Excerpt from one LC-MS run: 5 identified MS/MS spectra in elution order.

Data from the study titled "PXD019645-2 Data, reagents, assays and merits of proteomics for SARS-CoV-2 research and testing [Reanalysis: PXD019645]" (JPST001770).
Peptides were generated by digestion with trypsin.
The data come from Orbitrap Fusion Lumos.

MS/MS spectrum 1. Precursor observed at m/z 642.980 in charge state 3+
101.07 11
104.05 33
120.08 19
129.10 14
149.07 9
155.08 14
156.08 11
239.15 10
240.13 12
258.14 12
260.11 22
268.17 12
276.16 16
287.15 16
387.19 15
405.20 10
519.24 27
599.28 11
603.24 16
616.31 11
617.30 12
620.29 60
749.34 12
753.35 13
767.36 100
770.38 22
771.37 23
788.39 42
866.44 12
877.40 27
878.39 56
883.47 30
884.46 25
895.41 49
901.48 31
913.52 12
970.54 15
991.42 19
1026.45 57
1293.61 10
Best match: QKFETPGIMQFTNEEK, probability 99%
Monoisotopic mass: 1925.9193 Da
Cleavages seen: 9 of 15
Peak annotations: {"101.07": "a1", "104.05": "imm(M)", "120.08": "b2-H2O^2", "129.10": "y1-H2O", "155.08": "PG internal", "239.15": "b2-H2O", "240.13": "b2-NH3", "258.14": "y2-H2O", "260.11": "MQ internal", "268.17": "PGI internal", "276.16": "y2", "387.19": "y3-H2O", "405.20": "y3", "519.24": "y4", "616.31": "b5-H2O", "617.30": "b5-NH3", "620.29": "y5", "753.35": "b13-NH3^2", "767.36": "y6", "770.38": "b7-H2O", "771.37": "b7-NH3", "788.39": "b7", "877.40": "y7-H2O", "878.39": "y7-NH3", "883.47": "b8-H2O", "884.46": "b8-NH3", "895.41": "y7", "901.48": "b8", "1026.45": "y8", "1293.61": "y11"}

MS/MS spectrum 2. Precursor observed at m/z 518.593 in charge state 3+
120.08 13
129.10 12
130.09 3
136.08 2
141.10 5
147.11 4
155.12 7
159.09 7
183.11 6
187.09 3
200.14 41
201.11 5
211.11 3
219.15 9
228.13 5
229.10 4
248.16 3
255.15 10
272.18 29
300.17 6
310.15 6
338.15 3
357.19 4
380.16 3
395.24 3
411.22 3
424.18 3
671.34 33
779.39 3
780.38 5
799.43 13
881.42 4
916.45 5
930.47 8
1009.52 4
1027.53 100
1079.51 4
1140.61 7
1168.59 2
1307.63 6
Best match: FVLDYHFEEVQK, probability 90%
Monoisotopic mass: 1552.7562 Da
Cleavages seen: 5 of 11
Peak annotations: {"120.08": "imm(F)", "129.10": "y1-H2O", "130.09": "y1-NH3", "136.08": "imm(Y)", "147.11": "y1", "219.15": "a2", "779.39": "y6", "916.45": "y7", "1079.51": "y8", "1307.63": "y10"}

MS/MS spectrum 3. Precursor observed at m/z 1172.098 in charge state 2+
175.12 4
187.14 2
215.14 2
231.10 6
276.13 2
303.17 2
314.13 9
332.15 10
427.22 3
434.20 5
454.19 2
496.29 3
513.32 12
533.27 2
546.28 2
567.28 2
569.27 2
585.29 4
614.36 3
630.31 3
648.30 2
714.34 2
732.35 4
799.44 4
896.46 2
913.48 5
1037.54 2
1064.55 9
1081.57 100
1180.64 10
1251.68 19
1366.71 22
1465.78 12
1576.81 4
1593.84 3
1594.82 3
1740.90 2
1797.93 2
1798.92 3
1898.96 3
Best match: TETITGFQVDAVPANGQTPIQR, probability 99%
Monoisotopic mass: 2342.1866 Da
Cleavages seen: 17 of 21
Peak annotations: {"175.12": "y1", "187.14": "TI-CO internal", "215.14": "TI internal", "231.10": "b2", "276.13": "FQ internal", "303.17": "y2", "314.13": "b3-H2O", "332.15": "b3", "427.22": "b4-H2O", "434.20": "TGFQ internal", "496.29": "y4-NH3", "513.32": "y4", "546.28": "b5", "569.27": "PANGQT internal", "585.29": "b6-H2O", "614.36": "y5", "732.35": "b7-H2O", "799.44": "y7", "896.46": "y8-NH3", "913.48": "y8", "1064.55": "y10-NH3", "1081.57": "y10", "1180.64": "y11", "1251.68": "y12", "1366.71": "y13", "1465.78": "y14", "1576.81": "y15-NH3", "1593.84": "y15", "1740.90": "y16", "1797.93": "y17", "1798.92": "y17 iso1", "1898.96": "y18"}

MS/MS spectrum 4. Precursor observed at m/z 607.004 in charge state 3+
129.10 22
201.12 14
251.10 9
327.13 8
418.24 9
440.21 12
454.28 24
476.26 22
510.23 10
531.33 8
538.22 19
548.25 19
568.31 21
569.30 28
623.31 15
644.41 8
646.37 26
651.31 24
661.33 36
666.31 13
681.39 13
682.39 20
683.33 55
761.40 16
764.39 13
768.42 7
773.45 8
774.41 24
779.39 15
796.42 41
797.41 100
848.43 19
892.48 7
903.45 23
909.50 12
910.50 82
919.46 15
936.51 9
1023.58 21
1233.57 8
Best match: DIKPDNILIDLDGHIK, probability 90%
Monoisotopic mass: 1817.9887 Da
Cleavages seen: 7 of 15
Peak annotations: {"129.10": "y1-H2O", "201.12": "a2", "327.13": "PDN internal", "440.21": "PDNI internal", "454.28": "y4", "569.30": "b5", "666.31": "b6-NH3", "682.39": "y6", "683.33": "b6", "768.42": "a7", "779.39": "b7-NH3", "796.42": "b7", "797.41": "y7", "892.48": "b8-NH3", "909.50": "b8", "910.50": "y8", "1023.58": "y9"}

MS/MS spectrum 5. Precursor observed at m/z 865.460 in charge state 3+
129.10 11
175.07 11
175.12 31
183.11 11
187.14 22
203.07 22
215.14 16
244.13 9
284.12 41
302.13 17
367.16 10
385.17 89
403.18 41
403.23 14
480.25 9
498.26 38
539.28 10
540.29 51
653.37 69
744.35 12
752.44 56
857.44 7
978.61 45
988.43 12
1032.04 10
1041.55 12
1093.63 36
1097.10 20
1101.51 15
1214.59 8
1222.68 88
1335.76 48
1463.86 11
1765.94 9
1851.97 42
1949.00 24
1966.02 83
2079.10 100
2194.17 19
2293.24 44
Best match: DSVTILNSGEDKIEDILVLHLDR, probability 99%
Monoisotopic mass: 2593.3599 Da
Cleavages seen: 16 of 22
Peak annotations: {"175.07": "a2", "175.12": "y1", "187.14": "TI-CO internal", "203.07": "b2", "215.14": "TI internal", "244.13": "DK internal", "284.12": "b3-H2O", "302.13": "b3", "385.17": "b4-H2O", "403.18": "b4", "403.23": "y3", "498.26": "b5-H2O", "540.29": "y4", "653.37": "y5", "752.44": "y6", "978.61": "y8", "1093.63": "y9", "1222.68": "y10", "1335.76": "y11", "1463.86": "y12", "1851.97": "y16", "1949.00": "y17-NH3", "1966.02": "y17", "2079.10": "y18", "2293.24": "y20"}